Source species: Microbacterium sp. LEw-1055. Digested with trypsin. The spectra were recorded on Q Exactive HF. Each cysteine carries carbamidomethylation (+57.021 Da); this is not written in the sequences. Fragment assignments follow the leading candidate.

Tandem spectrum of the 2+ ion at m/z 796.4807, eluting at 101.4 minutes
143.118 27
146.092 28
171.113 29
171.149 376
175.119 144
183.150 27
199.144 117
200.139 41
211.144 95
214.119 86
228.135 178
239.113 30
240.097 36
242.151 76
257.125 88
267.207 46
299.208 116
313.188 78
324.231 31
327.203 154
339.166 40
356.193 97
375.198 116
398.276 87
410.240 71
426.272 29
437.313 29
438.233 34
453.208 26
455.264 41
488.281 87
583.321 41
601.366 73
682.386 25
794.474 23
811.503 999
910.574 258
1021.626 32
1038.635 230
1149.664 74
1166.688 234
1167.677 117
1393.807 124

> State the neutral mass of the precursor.
That works out to 1590.947 Da: (m/z − 1.00728) × 2.

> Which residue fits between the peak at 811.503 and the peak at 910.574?
The step is 99.071; valine (V) has residue mass 99.068 and matches it.

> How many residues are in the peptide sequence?
15 residues.

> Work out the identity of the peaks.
{"internal-GL-CO": 143.118, "internal-GL": 171.113, "a2": 171.149, "y1": 175.119, "internal-PL-CO": 183.150, "b2": 199.144, "internal-QV-CO": 200.139, "internal-PL": 211.144, "internal-VGG": 214.119, "internal-QV": 228.135, "internal-LQ": 242.151, "internal-QQ": 257.125, "b4": 313.188, "internal-VGGL": 327.203, "internal-QQV": 356.193, "y3": 375.198, "a5": 398.276, "b5": 426.272, "internal-PLLL": 437.313, "y4": 488.281, "y5": 601.366, "b7": 682.386, "y7-NH3": 794.474, "y7": 811.503, "y8": 910.574, "y9": 1038.635, "y10-NH3": 1149.664, "y10": 1166.688, "y13": 1393.807}

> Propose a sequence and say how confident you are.
VVGGLQQVPLLLAER (0.99)

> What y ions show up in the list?
y1, y3, y4, y5, y7, y8, y9, y10 and y13.